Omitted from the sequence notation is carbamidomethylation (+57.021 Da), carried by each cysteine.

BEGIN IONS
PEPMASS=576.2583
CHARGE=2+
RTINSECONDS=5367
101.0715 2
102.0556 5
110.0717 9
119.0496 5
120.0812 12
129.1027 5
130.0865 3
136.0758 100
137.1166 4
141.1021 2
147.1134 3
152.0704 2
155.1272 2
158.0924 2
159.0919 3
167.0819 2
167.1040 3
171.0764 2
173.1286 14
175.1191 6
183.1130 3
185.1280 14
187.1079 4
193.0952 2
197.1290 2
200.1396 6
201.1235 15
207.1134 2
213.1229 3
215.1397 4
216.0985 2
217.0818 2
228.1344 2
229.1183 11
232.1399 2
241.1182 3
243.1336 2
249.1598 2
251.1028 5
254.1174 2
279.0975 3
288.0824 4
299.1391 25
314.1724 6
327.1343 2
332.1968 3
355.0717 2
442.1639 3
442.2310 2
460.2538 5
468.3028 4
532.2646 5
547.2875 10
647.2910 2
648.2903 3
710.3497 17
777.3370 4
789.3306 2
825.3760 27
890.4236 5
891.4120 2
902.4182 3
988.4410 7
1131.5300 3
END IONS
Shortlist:
1. YYN(deam)YVCLR (less likely)
Assignments: {"imm. Y": 136.08, "y1-NH3": 158.09, "y1": 175.12, "internal-YN(deam)-CO": 251.10, "internal-YN(deam)": 279.10, "a2": 299.14, "b2": 327.13, "b3": 442.16, "y6": 825.38, "y7": 988.44}

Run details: Derived from Homo sapiens. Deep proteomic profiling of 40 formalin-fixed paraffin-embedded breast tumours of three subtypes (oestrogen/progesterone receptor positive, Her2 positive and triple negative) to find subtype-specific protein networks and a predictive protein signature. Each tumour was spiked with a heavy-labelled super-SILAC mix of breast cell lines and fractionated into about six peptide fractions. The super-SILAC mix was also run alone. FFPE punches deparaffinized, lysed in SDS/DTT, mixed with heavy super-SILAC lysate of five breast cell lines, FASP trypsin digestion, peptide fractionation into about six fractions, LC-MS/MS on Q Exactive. MS2 fragmentation method: HCD.